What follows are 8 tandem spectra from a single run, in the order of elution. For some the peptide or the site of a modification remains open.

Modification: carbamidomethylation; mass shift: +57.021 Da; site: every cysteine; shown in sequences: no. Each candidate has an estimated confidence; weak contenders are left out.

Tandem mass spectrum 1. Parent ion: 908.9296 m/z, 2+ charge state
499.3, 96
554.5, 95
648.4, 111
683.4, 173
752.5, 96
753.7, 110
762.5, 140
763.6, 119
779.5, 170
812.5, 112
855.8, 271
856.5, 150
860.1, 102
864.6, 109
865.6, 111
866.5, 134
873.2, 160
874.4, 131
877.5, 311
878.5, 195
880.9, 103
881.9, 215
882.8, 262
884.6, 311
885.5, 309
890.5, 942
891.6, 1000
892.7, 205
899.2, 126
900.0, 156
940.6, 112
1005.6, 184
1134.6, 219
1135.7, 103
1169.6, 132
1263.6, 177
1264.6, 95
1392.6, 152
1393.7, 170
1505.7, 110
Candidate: TPIIEEEQNN[Deamidated]SANTQK - 65% or TPIIEEEQN[Deamidated]NSANTQK - 30%
Ions assigned, taking the likeliest candidate:
499.3, 96 ?
554.5, 95 b5
648.4, 111 y6
683.4, 173 b6
752.5, 96 ?
753.7, 110 y13 2+
762.5, 140 ?
763.6, 119 ?
779.5, 170 ?
812.5, 112 b7
855.8, 271 ?
856.5, 150 ?
860.1, 102 ?
864.6, 109 ?
865.6, 111 ?
866.5, 134 ?
873.2, 160 ?
874.4, 131 ?
877.5, 311 y8
878.5, 195 y8 13C
880.9, 103 ?
881.9, 215 ?
882.8, 262 ?
884.6, 311 ?
885.5, 309 ?
890.5, 942 ?
891.6, 1000 ?
892.7, 205 ?
899.2, 126 ?
900.0, 156 precursor-H2O 2+
940.6, 112 b8
1005.6, 184 y9
1134.6, 219 y10
1135.7, 103 y10 13C
1169.6, 132 b10
1263.6, 177 y11
1264.6, 95 y11 13C
1392.6, 152 y12
1393.7, 170 ?
1505.7, 110 y13

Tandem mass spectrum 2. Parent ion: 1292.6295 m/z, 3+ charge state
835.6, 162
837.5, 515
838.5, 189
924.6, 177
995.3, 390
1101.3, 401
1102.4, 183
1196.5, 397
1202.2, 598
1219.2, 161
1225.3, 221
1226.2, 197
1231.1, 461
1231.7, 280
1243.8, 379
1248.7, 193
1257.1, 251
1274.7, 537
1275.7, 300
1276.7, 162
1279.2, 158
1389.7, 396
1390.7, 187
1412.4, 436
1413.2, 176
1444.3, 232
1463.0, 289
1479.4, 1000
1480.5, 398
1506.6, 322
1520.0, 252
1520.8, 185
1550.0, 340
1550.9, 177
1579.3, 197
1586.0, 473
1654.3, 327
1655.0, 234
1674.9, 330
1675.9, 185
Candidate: SPSPTVHASSTPAVN[Deamidated]IQPDIAGGWDWHTKPGGFGMGSK - 65% or SPSPTVHASSTPAVNIQ[Deamidated]PDIAGGWDWHTKPGGFGMGSK - 20% or SPSPTVHASSTPAVNIQPDIAGGWDWHTKPGGFGMGSK selected as M+1 - 5%
Ions assigned, taking the likeliest candidate:
835.6, 162 ?
837.5, 515 y9
838.5, 189 ?
924.6, 177 ?
995.3, 390 y19 2+
1101.3, 401 y21 2+
1102.4, 183 ?
1196.5, 397 ?
1202.2, 598 ?
1219.2, 161 ?
1225.3, 221 ?
1226.2, 197 ?
1231.1, 461 ?
1231.7, 280 ?
1243.8, 379 ?
1248.7, 193 ?
1257.1, 251 ?
1274.7, 537 ?
1275.7, 300 ?
1276.7, 162 ?
1279.2, 158 y24 2+
1389.7, 396 y13
1390.7, 187 y13 13C
1412.4, 436 y27 2+
1413.2, 176 ?
1444.3, 232 ?
1463.0, 289 ?
1479.4, 1000 ?
1480.5, 398 ?
1506.6, 322 y29 2+
1520.0, 252 ?
1520.8, 185 ?
1550.0, 340 y30 2+
1550.9, 177 ?
1579.3, 197 ?
1586.0, 473 y31 2+
1654.3, 327 y32 2+
1655.0, 234 ?
1674.9, 330 ?
1675.9, 185 ?

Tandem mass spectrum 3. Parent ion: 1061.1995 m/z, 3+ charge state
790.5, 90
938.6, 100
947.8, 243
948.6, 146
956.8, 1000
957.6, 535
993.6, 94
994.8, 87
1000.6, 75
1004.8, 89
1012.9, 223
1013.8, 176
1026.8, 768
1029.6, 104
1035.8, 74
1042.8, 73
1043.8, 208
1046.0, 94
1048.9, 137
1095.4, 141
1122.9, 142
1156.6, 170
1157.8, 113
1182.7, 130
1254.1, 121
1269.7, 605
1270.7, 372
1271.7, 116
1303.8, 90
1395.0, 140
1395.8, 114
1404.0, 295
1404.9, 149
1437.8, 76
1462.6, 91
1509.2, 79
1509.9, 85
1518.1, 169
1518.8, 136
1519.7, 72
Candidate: VSTHVIENIYLPAAQTM[Oxidation]NSGTFNTTVDIK selected as M+1 - 35% or VSTHVIENIYLPAAQTM[Oxidation]N[Deamidated]SGTFNTTVDIK - 30% or VSTHVIENIYLPAAQ[Deamidated]TM[Oxidation]NSGTFNTTVDIK - 20% or VSTHVIEN[Deamidated]IYLPAAQTM[Oxidation]NSGTFNTTVDIK - 5%
Ions assigned, taking the likeliest candidate:
790.5, 90 y7
938.6, 100 ?
947.8, 243 ?
948.6, 146 ?
956.8, 1000 y18 2+
957.6, 535 ?
993.6, 94 b9
994.8, 87 ?
1000.6, 75 ?
1004.8, 89 ?
1012.9, 223 y19 2+
1013.8, 176 ?
1026.8, 768 ?
1029.6, 104 ?
1035.8, 74 ?
1042.8, 73 ?
1043.8, 208 b19 2+
1046.0, 94 ?
1048.9, 137 ?
1095.4, 141 y10
1122.9, 142 b21 2+
1156.6, 170 b10
1157.8, 113 b10 13C
1182.7, 130 y11
1254.1, 121 ?
1269.7, 605 b11
1270.7, 372 b11 13C
1271.7, 116 ?
1303.8, 90 b24 2+
1395.0, 140 ?
1395.8, 114 ?
1404.0, 295 b26 2+
1404.9, 149 ?
1437.8, 76 b13
1462.6, 91 ?
1509.2, 79 ?
1509.9, 85 ?
1518.1, 169 b28 2+
1518.8, 136 ?
1519.7, 72 ?

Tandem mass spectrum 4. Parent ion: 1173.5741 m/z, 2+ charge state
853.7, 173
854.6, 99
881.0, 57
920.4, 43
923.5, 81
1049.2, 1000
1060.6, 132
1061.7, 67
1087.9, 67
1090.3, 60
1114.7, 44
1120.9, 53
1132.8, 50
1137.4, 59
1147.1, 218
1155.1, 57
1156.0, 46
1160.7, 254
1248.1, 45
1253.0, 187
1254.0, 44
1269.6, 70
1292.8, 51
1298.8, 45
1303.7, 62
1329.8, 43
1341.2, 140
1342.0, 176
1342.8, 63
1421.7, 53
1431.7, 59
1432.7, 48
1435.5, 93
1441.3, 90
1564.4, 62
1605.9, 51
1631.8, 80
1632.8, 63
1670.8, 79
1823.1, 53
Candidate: AVSQVLDSLEEIHALTDCSEK selected as M+2 - 90%
Modifications: only the fixed ones | Calculated monoisotopic mass: 2343.1264 Da | Explained intensity: 16% | Order not fixed by the main ion series: V2-D7, S8-L9, E10-I12, A14-L15, T16-K21
Ions assigned:
853.7, 173 ?
854.6, 99 ?
881.0, 57 ?
920.4, 43 ?
923.5, 81 y8
1049.2, 1000 ?
1060.6, 132 y9
1061.7, 67 y9 13C
1087.9, 67 ?
1090.3, 60 ?
1114.7, 44 ?
1120.9, 53 ?
1132.8, 50 ?
1137.4, 59 y20 2+
1147.1, 218 ?
1155.1, 57 ?
1156.0, 46 ?
1160.7, 254 ?
1248.1, 45 ?
1253.0, 187 ?
1254.0, 44 ?
1269.6, 70 ?
1292.8, 51 ?
1298.8, 45 ?
1303.7, 62 ?
1329.8, 43 ?
1341.2, 140 ?
1342.0, 176 ?
1342.8, 63 ?
1421.7, 53 b13
1431.7, 59 y12
1432.7, 48 y12 13C
1435.5, 93 ?
1441.3, 90 ?
1564.4, 62 ?
1605.9, 51 b15
1631.8, 80 y14
1632.8, 63 y14 13C
1670.8, 79 ?
1823.1, 53 ?

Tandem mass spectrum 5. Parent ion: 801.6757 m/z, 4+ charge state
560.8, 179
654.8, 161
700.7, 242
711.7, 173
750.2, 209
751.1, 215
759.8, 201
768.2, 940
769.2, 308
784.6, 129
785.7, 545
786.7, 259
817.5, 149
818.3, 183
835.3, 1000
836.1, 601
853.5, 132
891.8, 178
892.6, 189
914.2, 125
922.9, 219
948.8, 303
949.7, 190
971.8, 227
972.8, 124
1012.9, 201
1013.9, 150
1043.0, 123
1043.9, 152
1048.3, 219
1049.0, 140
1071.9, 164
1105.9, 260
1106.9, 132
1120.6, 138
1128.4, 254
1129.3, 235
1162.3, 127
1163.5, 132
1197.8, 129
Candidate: KKPEQVVALDAQNIVAVACGEAHTLALN[Deamidated]DK - 45% or KKPEQVVALDAQN[Deamidated]IVAVACGEAHTLALNDK - 10% or KKPEQVVALDAQ[Deamidated]NIVAVACGEAHTLALNDK - 10% or KKPEQVVALDAQNIVAVACGEAHTLALNDK selected as M+1 - 5%
Ions assigned, taking the likeliest candidate:
560.8, 179 ?
654.8, 161 ?
700.7, 242 ?
711.7, 173 b13 2+
750.2, 209 ?
751.1, 215 ?
759.8, 201 ?
768.2, 940 b14 2+
769.2, 308 ?
784.6, 129 ?
785.7, 545 y15 2+
786.7, 259 ?
817.5, 149 b15 2+
818.3, 183 ?
835.3, 1000 y16 2+
836.1, 601 ?
853.5, 132 ?
891.8, 178 y17 2+
892.6, 189 ?
914.2, 125 ?
922.9, 219 ?
948.8, 303 y18 2+
949.7, 190 ?
971.8, 227 ?
972.8, 124 ?
1012.9, 201 y19 2+
1013.9, 150 ?
1043.0, 123 ?
1043.9, 152 ?
1048.3, 219 ?
1049.0, 140 ?
1071.9, 164 ?
1105.9, 260 ?
1106.9, 132 ?
1120.6, 138 ?
1128.4, 254 ?
1129.3, 235 ?
1162.3, 127 ?
1163.5, 132 ?
1197.8, 129 ?

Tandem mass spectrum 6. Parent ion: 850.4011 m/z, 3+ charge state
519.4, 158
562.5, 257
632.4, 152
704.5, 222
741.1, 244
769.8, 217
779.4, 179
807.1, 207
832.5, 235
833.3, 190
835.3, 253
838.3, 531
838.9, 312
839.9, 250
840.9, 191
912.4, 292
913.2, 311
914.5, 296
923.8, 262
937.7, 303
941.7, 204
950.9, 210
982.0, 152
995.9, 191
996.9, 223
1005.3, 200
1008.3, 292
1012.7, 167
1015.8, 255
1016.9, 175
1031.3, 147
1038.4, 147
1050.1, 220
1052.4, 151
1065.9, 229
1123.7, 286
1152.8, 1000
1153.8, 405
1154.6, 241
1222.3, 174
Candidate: VQSLLYCNEN[Deamidated]GFWGTFLESQR - 70% or VQSLLYCN[Deamidated]ENGFWGTFLESQR - 10%
Ions assigned, taking the likeliest candidate:
519.4, 158 y4
562.5, 257 y9 2+
632.4, 152 y5
704.5, 222 b6
741.1, 244 ?
769.8, 217 ?
779.4, 179 y6
807.1, 207 b13 2+
832.5, 235 ?
833.3, 190 ?
835.3, 253 ?
838.3, 531 ?
838.9, 312 ?
839.9, 250 ?
840.9, 191 ?
912.4, 292 ?
913.2, 311 ?
914.5, 296 ?
923.8, 262 y15 2+
937.7, 303 y8
941.7, 204 ?
950.9, 210 ?
982.0, 152 ?
995.9, 191 ?
996.9, 223 ?
1005.3, 200 y16 2+
1008.3, 292 ?
1012.7, 167 ?
1015.8, 255 ?
1016.9, 175 ?
1031.3, 147 ?
1038.4, 147 ?
1050.1, 220 ?
1052.4, 151 ?
1065.9, 229 ?
1123.7, 286 y9
1152.8, 1000 y19-H2O 2+
1153.8, 405 ?
1154.6, 241 ?
1222.3, 174 ?

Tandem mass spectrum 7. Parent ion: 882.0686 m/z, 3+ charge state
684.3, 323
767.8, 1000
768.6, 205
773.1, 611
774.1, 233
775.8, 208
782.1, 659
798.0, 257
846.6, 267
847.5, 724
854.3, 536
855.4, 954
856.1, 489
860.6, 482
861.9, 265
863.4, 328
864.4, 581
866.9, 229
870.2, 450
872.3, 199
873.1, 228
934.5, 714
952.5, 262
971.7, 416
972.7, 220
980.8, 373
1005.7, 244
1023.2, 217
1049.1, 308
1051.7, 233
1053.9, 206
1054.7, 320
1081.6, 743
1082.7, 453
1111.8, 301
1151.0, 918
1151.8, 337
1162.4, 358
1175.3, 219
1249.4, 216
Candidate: RESLFCPDELDSLFSYFDTSSK selected as M+1 - 90%
Modifications: only the fixed ones | Calculated monoisotopic mass: 2642.1846 Da | Explained intensity: 40% | Order not fixed by the main ion series: R1-L13
Ions assigned:
684.3, 323 y6
767.8, 1000 ?
768.6, 205 ?
773.1, 611 ?
774.1, 233 ?
775.8, 208 ?
782.1, 659 b13 2+
798.0, 257 ?
846.6, 267 b14-H2O 2+
847.5, 724 y7
854.3, 536 ?
855.4, 954 b14 2+
856.1, 489 ?
860.6, 482 ?
861.9, 265 ?
863.4, 328 ?
864.4, 581 ?
866.9, 229 ?
870.2, 450 ?
872.3, 199 ?
873.1, 228 ?
934.5, 714 y8
952.5, 262 ?
971.7, 416 ?
972.7, 220 ?
980.8, 373 b16 2+
1005.7, 244 b8 or y17 2+
1023.2, 217 ?
1049.1, 308 ?
1051.7, 233 ?
1053.9, 206 b17 2+
1054.7, 320 ?
1081.6, 743 y9
1082.7, 453 y9 13C
1111.8, 301 b18 2+
1151.0, 918 ?
1151.8, 337 ?
1162.4, 358 b19 2+
1175.3, 219 ?
1249.4, 216 b21 2+

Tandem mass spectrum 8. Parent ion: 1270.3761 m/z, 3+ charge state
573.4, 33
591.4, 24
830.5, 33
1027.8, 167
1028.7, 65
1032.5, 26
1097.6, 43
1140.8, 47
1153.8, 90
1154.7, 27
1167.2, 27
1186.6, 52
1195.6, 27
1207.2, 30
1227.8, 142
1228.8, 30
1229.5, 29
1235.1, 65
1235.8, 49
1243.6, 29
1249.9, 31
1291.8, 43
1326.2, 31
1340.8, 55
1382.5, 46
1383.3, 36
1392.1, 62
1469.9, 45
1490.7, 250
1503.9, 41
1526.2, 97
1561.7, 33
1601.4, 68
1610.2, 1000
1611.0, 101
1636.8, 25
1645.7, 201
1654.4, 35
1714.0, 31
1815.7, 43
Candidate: N[Deamidated]SFGLAPAAPLQVHVPLSPNQTVEISLPLNTVGSVLK - 75% or NSFGLAPAAPLQ[Deamidated]VHVPLSPNQTVEISLPLNTVGSVLK - 5%
Ions assigned, taking the likeliest candidate:
573.4, 33 ?
591.4, 24 b6
830.5, 33 b9
1027.8, 167 y10
1028.7, 65 y10 13C
1032.5, 26 ?
1097.6, 43 ?
1140.8, 47 y11
1153.8, 90 y22 2+
1154.7, 27 ?
1167.2, 27 ?
1186.6, 52 ?
1195.6, 27 ?
1207.2, 30 ?
1227.8, 142 y12
1228.8, 30 y12 13C
1229.5, 29 ?
1235.1, 65 b24 2+
1235.8, 49 ?
1243.6, 29 ?
1249.9, 31 ?
1291.8, 43 b25 2+
1326.2, 31 b26-H2O 2+
1340.8, 55 y13
1382.5, 46 ?
1383.3, 36 ?
1392.1, 62 b27 2+
1469.9, 45 y14
1490.7, 250 y28 2+
1503.9, 41 b15
1526.2, 97 y29 2+
1561.7, 33 y30 2+
1601.4, 68 ?
1610.2, 1000 y31 2+
1611.0, 101 ?
1636.8, 25 ?
1645.7, 201 y32 2+
1654.4, 35 ?
1714.0, 31 b17
1815.7, 43 ?

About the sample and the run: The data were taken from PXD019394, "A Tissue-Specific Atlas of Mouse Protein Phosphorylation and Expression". The sample under study is from Mus musculus. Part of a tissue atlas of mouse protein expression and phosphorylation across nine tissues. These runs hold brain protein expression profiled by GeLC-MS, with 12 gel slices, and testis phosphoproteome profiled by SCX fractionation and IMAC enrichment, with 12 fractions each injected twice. Conditions of this sample: run type: fraction series; material: brain; extract: whole proteome, in-gel tryptic digest; fraction: 5. Proteolysis was carried out with trypsin. Data were collected with CID fragmentation on LTQ Orbitrap. Low-resolution MS/MS; allow 0.5 m/z on fragment masses.